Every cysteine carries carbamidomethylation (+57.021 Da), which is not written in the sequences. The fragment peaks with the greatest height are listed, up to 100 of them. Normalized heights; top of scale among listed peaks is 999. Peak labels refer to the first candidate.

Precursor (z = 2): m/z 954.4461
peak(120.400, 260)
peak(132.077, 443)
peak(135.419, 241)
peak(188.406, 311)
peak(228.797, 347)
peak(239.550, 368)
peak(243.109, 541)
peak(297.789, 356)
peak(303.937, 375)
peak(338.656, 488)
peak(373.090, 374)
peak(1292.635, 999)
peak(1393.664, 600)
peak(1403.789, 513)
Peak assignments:
| m/z | ion |
|---|---|
| 1292.635 | y11 |
| 1393.664 | y12 |
| 243.109 | b2 |
Sequences that fit: {"NQSNATLDEGNKQDFAR": 0.60}

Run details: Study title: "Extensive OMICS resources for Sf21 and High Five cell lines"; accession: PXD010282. The study's record names Spodoptera frugiperda and Trichoplusia ni. The sample: strain: High Five; material: cells; extract: tryptic peptides, high pH reversed-phase prefractionated; method: MaxQuant Andromeda peak list, HCD FTMS. Proteins were subjected to digestion with trypsin. Processing: isotope clusters collapsed and converted to charge 1; other peaks left as measured.